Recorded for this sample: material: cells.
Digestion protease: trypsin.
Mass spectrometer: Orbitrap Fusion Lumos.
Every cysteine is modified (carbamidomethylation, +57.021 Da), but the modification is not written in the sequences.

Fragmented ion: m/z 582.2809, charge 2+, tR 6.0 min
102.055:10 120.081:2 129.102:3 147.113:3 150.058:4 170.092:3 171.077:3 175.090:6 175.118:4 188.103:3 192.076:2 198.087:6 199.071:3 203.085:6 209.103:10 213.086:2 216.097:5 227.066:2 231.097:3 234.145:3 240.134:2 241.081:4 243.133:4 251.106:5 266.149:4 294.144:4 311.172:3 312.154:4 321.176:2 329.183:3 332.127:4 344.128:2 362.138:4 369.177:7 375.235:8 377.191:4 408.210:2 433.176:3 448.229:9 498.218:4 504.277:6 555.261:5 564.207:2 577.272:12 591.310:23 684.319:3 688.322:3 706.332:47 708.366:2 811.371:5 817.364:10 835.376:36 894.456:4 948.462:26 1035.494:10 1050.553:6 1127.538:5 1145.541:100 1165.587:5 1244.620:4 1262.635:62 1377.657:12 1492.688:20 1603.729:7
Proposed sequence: QSLEDSESLR (0.99)
Elemental formula: C46H78N14O21; Monoisotopic mass: 1162.5466 Da; Error: +0.6 ppm; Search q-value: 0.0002; Stretches of unproven order: S8-L9
Peaks accounted for: y1 at 175.118 | y3 at 375.235 | y4 at 504.277 | y5 at 591.310 | y6 at 706.332 | y7 at 835.376 | y8 at 948.462 | y9 at 1035.494 | b2 at 216.097 | b3 at 329.183 | y6-H2O at 688.322 | y7-H2O at 817.364 | b2-H2O at 198.087 | b2-NH3 at 199.071 | b3-H2O at 311.172 | b3-NH3 at 312.154 | a2 at 188.103 | Imm-E at 102.055
Likely interfering peptide: AHPAAEEEDDPDRPIEFSSSK, charge 4, m/z 582.52; its peaks: y1 at 147.113 | b2 at 209.103 | y2 at 234.145 | y3 at 321.176 | b4 at 377.191 | y4 at 408.210 | b5 at 448.229 | b6 at 577.272 | y6 at 684.319 | y8 at 894.456 | y9 at 1050.553 | y10 at 1165.587 | y11 at 1262.635 | y12 at 1377.657 | y13 at 1492.688